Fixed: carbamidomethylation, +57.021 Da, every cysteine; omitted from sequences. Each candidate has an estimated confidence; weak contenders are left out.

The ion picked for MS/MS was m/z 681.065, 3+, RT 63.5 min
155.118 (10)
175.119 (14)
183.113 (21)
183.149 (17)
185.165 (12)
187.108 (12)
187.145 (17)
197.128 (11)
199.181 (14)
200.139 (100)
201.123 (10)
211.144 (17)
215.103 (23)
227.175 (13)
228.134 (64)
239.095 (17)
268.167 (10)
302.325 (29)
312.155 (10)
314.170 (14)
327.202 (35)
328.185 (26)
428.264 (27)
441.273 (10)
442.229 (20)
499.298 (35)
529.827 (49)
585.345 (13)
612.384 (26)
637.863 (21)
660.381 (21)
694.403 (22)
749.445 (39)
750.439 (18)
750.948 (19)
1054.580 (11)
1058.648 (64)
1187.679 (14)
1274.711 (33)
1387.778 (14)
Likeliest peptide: NLVDVILSEPVIHLAPGVR, probability 0.99
Mods: none
Share of listed intensity explained: 81%
Cleavages seen: 13 of 18
Identified fragments: 175.119 -> y1, 183.113 -> int LS-H2O, 187.108 -> int VD-CO, 197.128 -> int PV, 199.181 -> int IL-CO, 200.139 -> a2, 201.123 -> int LS, 215.103 -> int VD, 227.175 -> int IL, 228.134 -> b2, 314.170 -> int VDV, 327.202 -> b3, 328.185 -> int LVD, 428.264 -> y4, 441.273 -> int DVIL, 442.229 -> b4, 499.298 -> y5, 529.827 -> y10++, 585.345 -> y11-H2O++, 612.384 -> y6, 637.863 -> y12++, 694.403 -> y13++, 749.445 -> y7, 750.439 -> b7-NH3, 750.948 -> y14++, 1058.648 -> y10, 1187.679 -> y11, 1274.711 -> y12

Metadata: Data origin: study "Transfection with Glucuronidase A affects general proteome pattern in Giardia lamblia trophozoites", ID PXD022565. Material from Giardia duodenalis assemblage B was analysed. The study tests how stable transfection with a plasmid expressing a foreign gene (E. coli glucuronidase A, GusA, with a puromycin resistance marker) changes the whole proteome of Giardia lamblia WBC6 trophozoites. Untransfected and GusA-transfected trophozoites were compared by label-free shotgun proteomics with three biological replicates each and three repeat injections. Digestion of the proteins employed trypsin. Mass spectrometer: Q Exactive HF. Fragmentation method: HCD.